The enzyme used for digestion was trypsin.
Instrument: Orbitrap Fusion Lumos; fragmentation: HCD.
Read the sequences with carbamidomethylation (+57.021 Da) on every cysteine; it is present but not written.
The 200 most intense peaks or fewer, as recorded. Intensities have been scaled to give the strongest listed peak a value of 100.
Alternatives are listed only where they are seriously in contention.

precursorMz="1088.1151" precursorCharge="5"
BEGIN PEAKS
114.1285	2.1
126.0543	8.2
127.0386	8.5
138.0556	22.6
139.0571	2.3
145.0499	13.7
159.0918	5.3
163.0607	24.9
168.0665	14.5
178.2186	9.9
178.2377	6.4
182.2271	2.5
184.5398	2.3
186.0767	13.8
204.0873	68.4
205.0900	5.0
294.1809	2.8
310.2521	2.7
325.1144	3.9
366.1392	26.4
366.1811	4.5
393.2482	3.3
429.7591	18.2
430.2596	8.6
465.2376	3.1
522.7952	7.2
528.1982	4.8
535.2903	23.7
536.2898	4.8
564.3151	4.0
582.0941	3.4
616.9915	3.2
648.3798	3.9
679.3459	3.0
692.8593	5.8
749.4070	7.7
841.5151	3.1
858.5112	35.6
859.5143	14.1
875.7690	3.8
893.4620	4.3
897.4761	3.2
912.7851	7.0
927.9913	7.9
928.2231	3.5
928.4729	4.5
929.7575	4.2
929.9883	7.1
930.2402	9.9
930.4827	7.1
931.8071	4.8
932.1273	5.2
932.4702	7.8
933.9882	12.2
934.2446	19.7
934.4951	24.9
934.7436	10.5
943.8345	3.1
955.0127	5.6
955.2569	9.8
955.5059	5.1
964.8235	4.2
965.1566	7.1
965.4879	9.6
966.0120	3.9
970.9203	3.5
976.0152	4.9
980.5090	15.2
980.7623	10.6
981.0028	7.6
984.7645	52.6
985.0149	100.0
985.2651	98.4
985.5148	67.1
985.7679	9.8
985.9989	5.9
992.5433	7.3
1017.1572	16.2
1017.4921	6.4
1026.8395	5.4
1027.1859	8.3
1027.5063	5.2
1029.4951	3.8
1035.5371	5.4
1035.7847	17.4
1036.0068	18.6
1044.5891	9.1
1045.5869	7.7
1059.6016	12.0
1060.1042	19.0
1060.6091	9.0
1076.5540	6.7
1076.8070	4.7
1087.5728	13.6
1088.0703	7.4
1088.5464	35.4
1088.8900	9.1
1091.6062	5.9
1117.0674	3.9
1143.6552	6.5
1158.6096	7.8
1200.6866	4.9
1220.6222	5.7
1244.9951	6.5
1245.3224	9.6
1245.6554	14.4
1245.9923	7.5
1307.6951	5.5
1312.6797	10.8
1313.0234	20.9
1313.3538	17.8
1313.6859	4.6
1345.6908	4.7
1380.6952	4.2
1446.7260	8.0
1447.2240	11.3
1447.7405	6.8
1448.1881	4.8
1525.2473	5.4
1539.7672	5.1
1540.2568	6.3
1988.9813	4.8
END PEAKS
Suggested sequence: DIHVVHFHGQTLLEN(+1702.58)GTQQHQLGVWPLLPGSFK selected as M+1 (prob. 90%)
Chemical formula: C236H364N50O96; Theoretical neutral mass: 5434.5138 Da; Share of listed intensity explained: 60%; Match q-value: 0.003; Measured neutral mass: 5435.539 Da (M+1 peak)
Peak labels:
138.0556	HexNAc fragment oxonium
139.0571	HexNAc fragment oxonium M+1
159.0918	immonium W
168.0665	HexNAc-2H2O oxonium
186.0767	HexNAc-H2O oxonium
204.0873	HexNAc oxonium
205.0900	HexNAc oxonium M+1
294.1809	y2
366.1392	HexHexNAc oxonium
366.1811	b3
429.7591	y8++
430.2596	y8++ M+1
465.2376	b4
522.7952	y9++
528.1982	Hex2HexNAc oxonium
535.2903	y5
536.2898	y5 M+1
564.3151	b5
648.3798	y6
692.8593	b12++
749.4070	b13++
858.5112	y8
859.5143	y8 M+1
893.4620	Y4^5
933.9882	Y0++++
934.2446	Y0++++ M+1
934.4951	Y0++++ M+2
934.7436	Y0++++ M+3
984.7645	Y1++++
985.0149	Y1++++ M+1
985.2651	Y1++++ M+2
985.5148	Y1++++ M+3
1035.5371	Y2++++
1035.7847	Y2++++ M+1
1044.5891	y9
1045.5869	y9 M+1
1143.6552	y10
1200.6866	y11
1244.9951	Y0+++
1245.3224	Y0+++ M+1
1245.6554	Y0+++ M+2
1245.9923	Y0+++ M+3
1312.6797	Y1+++
1313.0234	Y1+++ M+1
1313.3538	Y1+++ M+2
1313.6859	Y1+++ M+3